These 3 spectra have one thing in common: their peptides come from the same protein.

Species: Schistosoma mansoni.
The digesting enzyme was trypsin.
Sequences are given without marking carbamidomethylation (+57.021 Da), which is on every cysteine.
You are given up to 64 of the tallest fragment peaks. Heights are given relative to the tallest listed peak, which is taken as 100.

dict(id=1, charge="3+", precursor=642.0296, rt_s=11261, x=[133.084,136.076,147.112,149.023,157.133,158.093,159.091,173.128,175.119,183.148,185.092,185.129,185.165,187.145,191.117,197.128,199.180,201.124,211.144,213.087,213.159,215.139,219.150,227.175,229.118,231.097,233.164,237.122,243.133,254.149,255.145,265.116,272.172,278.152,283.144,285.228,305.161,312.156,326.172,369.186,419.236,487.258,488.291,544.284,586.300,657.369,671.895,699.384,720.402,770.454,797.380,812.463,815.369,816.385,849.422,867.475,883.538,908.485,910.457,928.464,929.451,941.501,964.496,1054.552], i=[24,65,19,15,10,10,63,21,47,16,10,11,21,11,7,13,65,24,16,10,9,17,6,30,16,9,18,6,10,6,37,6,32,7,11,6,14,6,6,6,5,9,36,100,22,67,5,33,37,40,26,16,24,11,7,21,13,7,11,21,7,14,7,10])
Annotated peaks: y1 at 175.12, y2 at 272.17, y4 at 487.26, y5 at 544.28, y6 at 657.37, y7 at 770.45, y8 at 883.54, b2 at 215.14, b8 at 815.37, b9 at 928.46, y1-NH3 at 158.09, y2-NH3 at 255.15, y3-NH3 at 369.19, b2-H2O at 197.13, b3-H2O at 254.15, b9-H2O at 910.46, a2 at 187.15
Putative IDs:
- ITGIEDADLILLIGTNPR - 99%

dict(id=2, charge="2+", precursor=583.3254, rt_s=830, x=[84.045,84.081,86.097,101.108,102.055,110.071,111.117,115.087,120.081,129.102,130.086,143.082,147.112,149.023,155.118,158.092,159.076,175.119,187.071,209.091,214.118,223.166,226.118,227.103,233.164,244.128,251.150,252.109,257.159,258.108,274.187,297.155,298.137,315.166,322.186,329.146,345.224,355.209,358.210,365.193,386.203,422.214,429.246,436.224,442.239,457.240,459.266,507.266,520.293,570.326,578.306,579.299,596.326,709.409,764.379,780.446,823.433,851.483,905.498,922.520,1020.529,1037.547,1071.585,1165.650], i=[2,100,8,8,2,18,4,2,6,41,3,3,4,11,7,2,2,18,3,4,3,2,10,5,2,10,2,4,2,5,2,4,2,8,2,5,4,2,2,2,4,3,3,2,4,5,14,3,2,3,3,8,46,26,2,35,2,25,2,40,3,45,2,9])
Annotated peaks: y1 at 175.12, y2 at 274.19, y3 at 345.22, y4 at 459.27, y5 at 596.33, y6 at 709.41, y6^2 at 355.21, y7 at 780.45, y8 at 851.48, y9 at 922.52, y10 at 1037.55, b2 at 244.13, b3 at 315.17, b4 at 386.20, b5 at 457.24, b6 at 570.33, y1-NH3 at 158.09, y2-NH3 at 257.16, y4-NH3 at 442.24, y5-NH3 at 579.30, y9-NH3 at 905.50, y10-NH3 at 1020.53, b2-H2O at 226.12, b2-NH3 at 227.10, b3-H2O at 297.16, b3-NH3 at 298.14, a1 at 101.11, a4 at 358.21, a5 at 429.25, internal AA-CO at 115.09, internal AA at 143.08, internal DA-CO at 159.08, internal DA at 187.07, internal AAA at 214.12, internal IH at 251.15, internal HN at 252.11, internal DAA at 258.11, internal AIH at 322.19, internal DAAA at 329.15, internal IHN at 365.19, internal HNAV at 422.21, immonium K-NH3 at 84.08, immonium L/I at 86.10, immonium H at 110.07
Putative IDs:
- KDAAAIHNAVR - 99%

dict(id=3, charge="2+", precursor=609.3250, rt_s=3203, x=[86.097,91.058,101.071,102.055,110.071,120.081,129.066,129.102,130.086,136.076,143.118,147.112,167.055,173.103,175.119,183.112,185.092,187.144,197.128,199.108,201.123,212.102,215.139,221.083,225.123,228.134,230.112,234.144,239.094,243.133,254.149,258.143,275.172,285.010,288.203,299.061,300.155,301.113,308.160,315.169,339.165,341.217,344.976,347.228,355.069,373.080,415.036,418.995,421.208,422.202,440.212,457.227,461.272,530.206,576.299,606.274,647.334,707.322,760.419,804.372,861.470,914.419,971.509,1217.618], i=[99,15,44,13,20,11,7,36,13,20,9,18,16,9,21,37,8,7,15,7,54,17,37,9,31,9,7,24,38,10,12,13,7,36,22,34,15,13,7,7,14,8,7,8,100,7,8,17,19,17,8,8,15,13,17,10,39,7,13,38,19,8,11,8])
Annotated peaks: y1 at 147.11, y2 at 234.14, y3 at 347.23, y4 at 461.27, y5 at 576.30, y6 at 647.33, y7 at 760.42, y8 at 861.47, y1-H2O at 129.10, y1-NH3 at 130.09, y6-H2O^2 at 315.17, y9-H2O at 971.51, b3-H2O at 339.17, b4-H2O at 440.21, a1 at 102.06, a2 at 201.12, internal LAD at 300.16, internal ADN at 301.11, immonium L/I at 86.10, immonium Q at 101.07
Putative IDs:
- EVQTLADNLSK - 99%

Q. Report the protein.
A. NADH-ubiquinone oxidoreductase 75 kDa subunit, mitochondrial (A0A3Q0KEP5).

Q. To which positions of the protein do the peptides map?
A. ITGIEDADLILLIGTNPR (436-453), KDAAAIHNAVR (529-539), EVQTLADNLSK (708-718).

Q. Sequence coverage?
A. Coverage = 40/767 residues = 5%.